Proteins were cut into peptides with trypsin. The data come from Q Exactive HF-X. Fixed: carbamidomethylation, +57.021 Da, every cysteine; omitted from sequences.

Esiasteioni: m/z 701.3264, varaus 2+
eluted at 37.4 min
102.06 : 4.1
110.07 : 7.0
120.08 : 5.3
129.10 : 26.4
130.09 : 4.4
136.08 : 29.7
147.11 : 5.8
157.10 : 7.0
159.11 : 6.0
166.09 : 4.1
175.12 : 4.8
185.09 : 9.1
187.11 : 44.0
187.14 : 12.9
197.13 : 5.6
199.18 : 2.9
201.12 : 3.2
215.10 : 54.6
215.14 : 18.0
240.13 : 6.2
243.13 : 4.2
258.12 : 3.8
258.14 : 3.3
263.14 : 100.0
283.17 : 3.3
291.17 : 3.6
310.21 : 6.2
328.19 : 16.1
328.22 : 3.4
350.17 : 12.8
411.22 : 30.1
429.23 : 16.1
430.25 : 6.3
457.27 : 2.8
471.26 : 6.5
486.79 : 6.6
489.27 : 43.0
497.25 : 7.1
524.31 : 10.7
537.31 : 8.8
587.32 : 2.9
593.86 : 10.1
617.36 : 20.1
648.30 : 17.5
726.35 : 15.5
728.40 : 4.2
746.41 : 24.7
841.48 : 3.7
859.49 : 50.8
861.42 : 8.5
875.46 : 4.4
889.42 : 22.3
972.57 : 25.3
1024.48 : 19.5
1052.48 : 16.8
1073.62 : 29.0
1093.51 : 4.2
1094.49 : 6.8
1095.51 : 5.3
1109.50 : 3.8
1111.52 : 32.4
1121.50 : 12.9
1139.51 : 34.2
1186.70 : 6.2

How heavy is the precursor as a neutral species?
First m/z − 1.00728, then × 2: 1400.638 Da.

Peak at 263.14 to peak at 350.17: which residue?
For a gap of 87.03, the match is serine (S), with residue mass 87.03.

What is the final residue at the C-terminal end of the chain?
Phenylalanine, i.e. F.

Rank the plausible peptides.
RPQDTQYYSPF (0.99)

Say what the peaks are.
263.14 y2 | 1139.51 b9 | 1111.52 a9 | 136.08 immonium Y | 889.42 b7 | 1024.48 a8 | 1052.48 b8 | 726.35 b6 | 1121.50 b9-H2O | 350.17 y3 | 861.42 a7 | 497.25 b4 | 120.08 immonium F | 166.09 y1

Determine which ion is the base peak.
m/z: 263.14 | Ion: y2 | Description: the last 2 residues (PF), charge 1+

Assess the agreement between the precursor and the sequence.
Since the calculated m/z is 701.3253, the error works out to +1.5 ppm.

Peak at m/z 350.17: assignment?
The ion y3 gives the peak at m/z 350.17; it corresponds to the last 3 residues (SPF), charge 1+.

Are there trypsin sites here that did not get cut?
It has none.